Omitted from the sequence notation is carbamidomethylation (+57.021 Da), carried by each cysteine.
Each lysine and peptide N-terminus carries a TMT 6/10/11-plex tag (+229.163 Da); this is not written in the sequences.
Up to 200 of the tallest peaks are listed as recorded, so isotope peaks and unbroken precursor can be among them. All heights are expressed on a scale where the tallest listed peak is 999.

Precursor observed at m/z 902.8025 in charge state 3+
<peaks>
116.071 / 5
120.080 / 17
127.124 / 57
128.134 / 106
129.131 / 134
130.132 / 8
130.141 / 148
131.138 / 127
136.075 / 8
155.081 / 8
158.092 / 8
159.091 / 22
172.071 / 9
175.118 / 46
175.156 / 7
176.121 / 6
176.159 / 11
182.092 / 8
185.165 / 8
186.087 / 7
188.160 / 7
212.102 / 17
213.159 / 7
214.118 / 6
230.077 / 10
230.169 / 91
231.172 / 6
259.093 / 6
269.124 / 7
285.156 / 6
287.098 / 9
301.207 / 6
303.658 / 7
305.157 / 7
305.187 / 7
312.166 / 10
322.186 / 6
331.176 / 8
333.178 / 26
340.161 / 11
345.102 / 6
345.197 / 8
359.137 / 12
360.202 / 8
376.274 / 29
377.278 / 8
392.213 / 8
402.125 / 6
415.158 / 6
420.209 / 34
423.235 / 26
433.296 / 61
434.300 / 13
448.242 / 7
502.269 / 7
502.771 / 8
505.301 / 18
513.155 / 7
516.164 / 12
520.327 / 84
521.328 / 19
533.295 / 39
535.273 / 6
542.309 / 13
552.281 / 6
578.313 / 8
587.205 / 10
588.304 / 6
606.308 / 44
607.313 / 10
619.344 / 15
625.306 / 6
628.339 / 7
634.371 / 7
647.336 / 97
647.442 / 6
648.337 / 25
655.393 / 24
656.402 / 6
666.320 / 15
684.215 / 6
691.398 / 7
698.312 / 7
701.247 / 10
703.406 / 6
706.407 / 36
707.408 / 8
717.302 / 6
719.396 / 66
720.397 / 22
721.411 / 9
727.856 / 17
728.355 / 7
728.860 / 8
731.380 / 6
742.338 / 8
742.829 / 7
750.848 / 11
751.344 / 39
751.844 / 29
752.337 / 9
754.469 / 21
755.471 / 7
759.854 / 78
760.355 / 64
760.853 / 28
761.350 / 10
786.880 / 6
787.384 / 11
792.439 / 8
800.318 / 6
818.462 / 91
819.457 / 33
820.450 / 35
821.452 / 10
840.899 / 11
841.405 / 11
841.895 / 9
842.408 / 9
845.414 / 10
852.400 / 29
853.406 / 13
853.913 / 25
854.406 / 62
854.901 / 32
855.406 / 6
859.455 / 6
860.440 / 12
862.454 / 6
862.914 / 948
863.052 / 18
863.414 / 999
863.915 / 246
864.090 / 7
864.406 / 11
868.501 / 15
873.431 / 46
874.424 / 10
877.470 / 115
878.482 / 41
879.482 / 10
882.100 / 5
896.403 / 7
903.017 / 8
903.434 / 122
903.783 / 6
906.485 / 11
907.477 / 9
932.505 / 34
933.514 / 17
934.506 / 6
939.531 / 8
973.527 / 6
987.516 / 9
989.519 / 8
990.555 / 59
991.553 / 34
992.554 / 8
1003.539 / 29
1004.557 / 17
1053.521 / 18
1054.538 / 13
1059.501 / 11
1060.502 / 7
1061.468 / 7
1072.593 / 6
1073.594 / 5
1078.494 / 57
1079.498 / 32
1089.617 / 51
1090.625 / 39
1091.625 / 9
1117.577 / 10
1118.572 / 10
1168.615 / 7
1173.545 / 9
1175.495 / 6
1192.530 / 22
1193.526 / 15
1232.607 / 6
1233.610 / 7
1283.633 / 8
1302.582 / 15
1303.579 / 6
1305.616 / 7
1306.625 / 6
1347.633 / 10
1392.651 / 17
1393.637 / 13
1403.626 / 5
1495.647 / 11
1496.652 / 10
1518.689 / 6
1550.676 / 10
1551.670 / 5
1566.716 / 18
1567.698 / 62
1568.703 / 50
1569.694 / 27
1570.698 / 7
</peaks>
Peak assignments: 376.274 is y1 +K, 433.296 is y2 +G, 520.327 is y3 +S, 706.407 is y4 +W, 820.450 is y5 +N, 877.470 is y6 +G, 990.555 is y7 +L, 1089.617 is y8 +V, 301.207 is b1 +A, 448.242 is b2 +M[Oxidation], 535.273 is b3 +S, 606.308 is b4 +A, 719.396 is b5 +L, 818.462 is b6 +V, 932.505 is b7 +N, 1003.539 is b8 +A, 1117.577 is b9 +N, 1232.607 is b10 +D, 1347.633 is b11 +D, 1518.689 is b13 +NG, 345.197 is y4-NH3^2+, 859.455 is y6-H2O, 860.440 is y6-NH3, 973.527 is y7-NH3, 1072.593 is y8-NH3, 542.309 is b4-CH4SO, 588.304 is b4-H2O, 655.393 is b5-CH4SO, 754.469 is b6-CH4SO, 868.501 is b7-CH4SO, 1168.615 is b10-CH4SO, 1283.633 is b11-CH4SO, 578.313 is a4, 691.398 is a5, 285.156 is int(VNA), 287.098 is int(DNG), 345.102 is int(NDD), 402.125 is int(DDNG), 415.158 is int(NAND), 159.091 is imm. W, 230.169 is intact tag, 127.124 is tag reporter, 128.134 is tag reporter, 129.131 is tag reporter, 130.132 is tag reporter, 130.141 is tag reporter, 131.138 is tag reporter, 231.172 is intact tag 13C, 377.278 is y1 13C, 434.300 is y2 13C, 521.328 is y3 13C, 607.313 is b4 13C, 707.408 is y4 13C, 720.397 is b5 13C, 755.471 is b6-CH4SO 13C, 821.452 is y5 13C, 933.514 is b7 13C, 991.553 is y7 13C, 992.554 is y7 13C2, 1073.594 is y8-NH3 13C, 1090.625 is y8 13C, 1091.625 is y8 13C2, 1118.572 is b9 13C, 1233.610 is b10 13C
Peptide: AM[Oxidation]SALVNANDDNGVVLGNWSGK (confidence 99%)
Molecular formula: C110[13C]8H190N30[15N]2O38S
Theoretical neutral mass: 2705.3849 Da
Mass error: +0.3 ppm
Explained intensity: 30%
Backbone bonds with an ion: 20 of 21
Precursor neutral mass: 2705.386 Da

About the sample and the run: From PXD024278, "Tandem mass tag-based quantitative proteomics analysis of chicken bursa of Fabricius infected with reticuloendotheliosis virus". Sampled organism(s): Gallus gallus. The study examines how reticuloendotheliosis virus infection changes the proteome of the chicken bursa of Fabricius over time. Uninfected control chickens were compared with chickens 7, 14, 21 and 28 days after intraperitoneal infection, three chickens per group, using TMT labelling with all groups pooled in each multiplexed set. The sample: strain: specific-pathogen-free chicken; material: bursa of Fabricius; fraction: 5. The protease here was trypsin. MS instrument: Q Exactive Plus | fragmentation: HCD.